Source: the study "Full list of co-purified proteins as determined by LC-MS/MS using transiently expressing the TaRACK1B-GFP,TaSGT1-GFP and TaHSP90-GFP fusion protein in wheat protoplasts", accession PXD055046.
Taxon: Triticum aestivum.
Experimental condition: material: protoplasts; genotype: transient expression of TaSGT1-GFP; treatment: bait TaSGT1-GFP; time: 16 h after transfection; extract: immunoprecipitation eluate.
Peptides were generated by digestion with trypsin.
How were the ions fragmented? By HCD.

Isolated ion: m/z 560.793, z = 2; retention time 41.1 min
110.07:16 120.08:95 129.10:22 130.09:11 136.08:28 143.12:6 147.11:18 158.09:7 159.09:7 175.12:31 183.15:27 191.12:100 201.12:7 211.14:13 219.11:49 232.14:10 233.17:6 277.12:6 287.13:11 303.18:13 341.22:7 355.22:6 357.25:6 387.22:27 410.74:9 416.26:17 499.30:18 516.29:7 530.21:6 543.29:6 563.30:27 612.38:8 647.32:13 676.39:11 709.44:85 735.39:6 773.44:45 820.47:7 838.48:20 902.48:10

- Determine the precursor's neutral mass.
  The m/z less the proton mass (1.00728), all multiplied by 2, is 1119.571 Da.

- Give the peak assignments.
  y1 at 175.12, y2 at 232.14, y3 at 303.18, y4 at 416.26, y5 at 563.30, y6 at 676.39, y7 at 773.44, y7^2 at 387.22, y8 at 902.48, b2 at 219.11, y1-NH3 at 158.09, y5-CH4SO at 499.30, y6-CH4SO at 612.38, y7-CH4SO at 709.44, y7-CH4SO^2 at 355.22, y8-CH4SO at 838.48, a2 at 191.12, int PI-CO at 183.15, int PI at 211.14, int FE at 277.12, immonium F at 120.08

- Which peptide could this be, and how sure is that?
  1. AFEPIM[Oxidation]LAGR [confident]

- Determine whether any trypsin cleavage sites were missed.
  No site was missed.

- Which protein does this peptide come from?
  40S ribosomal protein S16 (CFC21_070943, A0A9R1KZ33), residues 54 to 63.

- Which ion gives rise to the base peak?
  The ion a2 gives the peak at m/z 191.12; it corresponds to the first 2 residues (AF), charge 1+, minus CO.